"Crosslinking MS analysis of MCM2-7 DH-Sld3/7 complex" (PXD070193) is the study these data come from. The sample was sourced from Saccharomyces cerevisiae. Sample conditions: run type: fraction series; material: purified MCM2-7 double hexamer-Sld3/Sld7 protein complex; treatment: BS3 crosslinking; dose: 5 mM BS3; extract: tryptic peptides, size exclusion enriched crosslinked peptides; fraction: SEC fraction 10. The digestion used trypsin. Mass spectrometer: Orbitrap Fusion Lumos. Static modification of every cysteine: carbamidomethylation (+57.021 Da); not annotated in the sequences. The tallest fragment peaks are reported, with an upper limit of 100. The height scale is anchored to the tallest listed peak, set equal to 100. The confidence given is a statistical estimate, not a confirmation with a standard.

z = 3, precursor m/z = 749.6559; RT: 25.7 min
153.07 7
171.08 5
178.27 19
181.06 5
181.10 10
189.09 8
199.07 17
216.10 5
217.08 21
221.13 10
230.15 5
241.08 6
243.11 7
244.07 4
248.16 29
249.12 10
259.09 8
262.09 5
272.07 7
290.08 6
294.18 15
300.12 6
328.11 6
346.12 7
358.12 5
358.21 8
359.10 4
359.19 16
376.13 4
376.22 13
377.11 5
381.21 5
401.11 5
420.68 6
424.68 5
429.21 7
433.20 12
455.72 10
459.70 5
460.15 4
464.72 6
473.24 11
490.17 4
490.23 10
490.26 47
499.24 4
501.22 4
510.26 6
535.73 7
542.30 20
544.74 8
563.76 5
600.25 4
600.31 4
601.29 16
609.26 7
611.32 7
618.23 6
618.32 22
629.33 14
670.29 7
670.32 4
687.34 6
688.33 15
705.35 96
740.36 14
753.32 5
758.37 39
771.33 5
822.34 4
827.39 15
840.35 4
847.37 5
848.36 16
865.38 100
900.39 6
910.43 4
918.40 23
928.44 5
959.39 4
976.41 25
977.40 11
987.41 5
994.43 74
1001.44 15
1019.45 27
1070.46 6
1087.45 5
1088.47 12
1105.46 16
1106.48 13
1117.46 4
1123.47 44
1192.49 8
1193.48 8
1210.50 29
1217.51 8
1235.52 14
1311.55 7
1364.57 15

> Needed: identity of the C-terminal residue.
Lysine (K).

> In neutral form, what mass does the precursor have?
Take the m/z, subtract 1.00728, multiply what remains by 3, and you get 2245.946 Da.

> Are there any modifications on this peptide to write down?
Negative.

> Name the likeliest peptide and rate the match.
TFTPLSECTSEECSQNQTK
ID confidence: 0.99

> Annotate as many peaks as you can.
{"y2": 248.16, "y3": 376.22, "y4": 490.26, "y5": 618.32, "y6": 705.35, "y7": 865.38, "y7++": 433.20, "y8": 994.43, "y9": 1123.47, "y10": 1210.50, "y11": 1311.55, "b2": 249.12, "y2-H2O": 230.15, "y3-H2O": 358.21, "y3-NH3": 359.19, "y4-NH3": 473.24, "y5-H2O": 600.31, "y5-NH3": 601.29, "y6-H2O": 687.34, "y6-NH3": 688.33, "y7-H2O": 847.37, "y7-NH3": 848.36, "y7-NH3++": 424.68, "y8-H2O": 976.41, "y8-NH3": 977.40, "y9-H2O": 1105.46, "y10-H2O": 1192.49, "y10-NH3": 1193.48, "b4-H2O": 429.21, "b5-H2O": 542.30, "b6-H2O": 629.33, "b7-H2O": 758.37, "b8-H2O": 918.40, "b9-H2O": 1019.45, "b10-H2O": 1106.48, "b11-H2O": 1235.52, "b12-H2O": 1364.57, "a2": 221.13, "internal TS-H2O": 171.08, "internal TS": 189.09, "internal SE-H2O": 199.07, "internal SQ": 216.10, "internal SE": 217.08, "internal EE-H2O": 241.08, "internal QN": 243.11, "internal CT-H2O": 244.07, "internal EE": 259.09, "internal CT": 262.09, "internal EC-H2O": 272.07, "internal EC": 290.08, "internal SEE-H2O": 328.11, "internal SEE": 346.12, "internal CSQ-H2O": 358.12, "internal SEC-H2O": 359.10, "internal CSQ": 376.13, "internal SEC": 377.11, "internal CSQN": 490.17}

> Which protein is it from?
DNA replication licensing factor MCM7 (MCM7, P38132), residues 277 to 295.

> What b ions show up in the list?
b2.